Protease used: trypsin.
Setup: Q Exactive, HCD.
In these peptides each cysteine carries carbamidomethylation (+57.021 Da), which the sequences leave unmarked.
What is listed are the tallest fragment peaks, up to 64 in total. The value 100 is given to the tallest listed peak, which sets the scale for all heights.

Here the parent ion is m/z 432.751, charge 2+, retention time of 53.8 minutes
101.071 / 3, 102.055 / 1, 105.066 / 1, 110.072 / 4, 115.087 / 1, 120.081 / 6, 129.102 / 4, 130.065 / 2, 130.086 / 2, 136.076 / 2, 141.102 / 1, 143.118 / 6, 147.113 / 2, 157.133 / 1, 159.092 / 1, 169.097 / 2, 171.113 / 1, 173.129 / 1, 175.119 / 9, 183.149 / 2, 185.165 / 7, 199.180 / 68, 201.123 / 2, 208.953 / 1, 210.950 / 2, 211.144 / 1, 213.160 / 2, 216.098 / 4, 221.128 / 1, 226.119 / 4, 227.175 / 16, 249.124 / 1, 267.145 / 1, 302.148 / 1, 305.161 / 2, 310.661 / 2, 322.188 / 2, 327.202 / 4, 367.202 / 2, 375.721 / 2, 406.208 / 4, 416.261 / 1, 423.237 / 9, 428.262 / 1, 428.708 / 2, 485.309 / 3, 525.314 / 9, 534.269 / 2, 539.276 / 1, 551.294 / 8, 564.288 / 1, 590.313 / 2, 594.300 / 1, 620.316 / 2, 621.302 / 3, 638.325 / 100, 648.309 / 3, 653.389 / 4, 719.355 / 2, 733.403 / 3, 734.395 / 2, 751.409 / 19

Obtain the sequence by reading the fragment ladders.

The precursor is at m/z 432.751, its charge is 2+, and its neutral mass is 863.487 Da.

The y series goes from the C-terminus, and its starting value is water plus a proton (19.018):
y1 175.119: +156.101 = R
y2 322.188: +147.069 = F
y3 423.237: +101.049 = T
y4 551.294: +128.057 = Q
y5 638.325: +87.031 = S
y6 751.409: +113.084 = L/I
Remainder from the last y ion to MH+: 113.09 = L/I

Matched peptide: LLSQTFR. Calculated mass: 863.487 Da. Telling L from I takes more than these masses.

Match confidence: confident, 99%
Identified fragments: 101.071 imm. Q, 120.081 imm. F, 173.129 int. LS-CO, 175.119 y1, 199.180 a2, 201.123 int. LS, 216.098 int. SQ, 221.128 int. TF-CO, 227.175 b2, 249.124 int. TF, 267.145 y4-H2O²⁺, 305.161 y2-NH3, 310.661 y5-H2O²⁺, 322.188 y2, 367.202 y6-H2O²⁺, 406.208 y3-NH3, 423.237 y3, 534.269 y4-NH3, 551.294 y4, 620.316 y5-H2O, 621.302 y5-NH3, 638.325 y5, 733.403 y6-H2O, 751.409 y6